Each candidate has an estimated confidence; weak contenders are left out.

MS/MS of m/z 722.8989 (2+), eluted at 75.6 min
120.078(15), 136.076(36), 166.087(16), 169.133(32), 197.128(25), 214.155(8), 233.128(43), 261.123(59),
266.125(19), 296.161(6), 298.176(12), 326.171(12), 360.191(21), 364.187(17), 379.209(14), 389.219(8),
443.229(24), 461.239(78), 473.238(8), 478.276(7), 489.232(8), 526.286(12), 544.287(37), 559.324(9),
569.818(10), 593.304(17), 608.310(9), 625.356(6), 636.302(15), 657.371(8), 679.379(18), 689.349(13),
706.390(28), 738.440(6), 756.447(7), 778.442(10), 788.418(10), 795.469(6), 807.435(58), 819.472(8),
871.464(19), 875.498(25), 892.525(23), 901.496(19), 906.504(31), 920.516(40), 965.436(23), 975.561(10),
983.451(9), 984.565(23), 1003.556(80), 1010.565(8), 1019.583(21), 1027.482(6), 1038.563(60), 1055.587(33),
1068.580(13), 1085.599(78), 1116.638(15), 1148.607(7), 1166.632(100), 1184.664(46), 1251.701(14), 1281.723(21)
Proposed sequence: YPVTLDVLHQIF
Estimated confidence: 99%
Modified residues: none
Elemental formula: C70H105N15O18
Precursor mass error: +4.9 ppm
Share of listed intensity explained: 58%
Cleavages seen: 11 of 11
Annotation: 166.087 y1; 544.287 y4; 657.371 y5; 756.447 y6; 871.464 y7; 1085.599 y9; 1184.664 y10; 1281.723 y11; 261.123 b2; 360.191 b3; 461.239 b4; 689.349 b6; 788.418 b7; 901.496 b8; 1038.563 b9; 1166.632 b10; 389.219 y3-H2O; 1068.580 y9-NH3; 443.229 b4-H2O; 1148.607 b10-H2O; 233.128 a2; 1010.565 a9; 169.133 int PV-CO; 197.128 int PV; 266.125 int HQ; 298.176 int PVT; 379.209 int LHQ; 478.276 int VLHQ; 526.286 int PVTLD; 625.356 int PVTLDV; 136.076 Imm-Y

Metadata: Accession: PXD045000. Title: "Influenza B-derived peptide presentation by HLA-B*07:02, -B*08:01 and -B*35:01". The biological source of the sample is Homo sapiens. Sample details: strain: C1R.B*35:01; material: B-lymphoblastoid cells; genotype: transfected with HLA-B*35:01; treatment: uninfected; extract: HLA class I peptides immunopurified with W6/32 antibody; fraction: pool 4. The peptides were not produced by a protease digestion step. Data acquired on Q Exactive.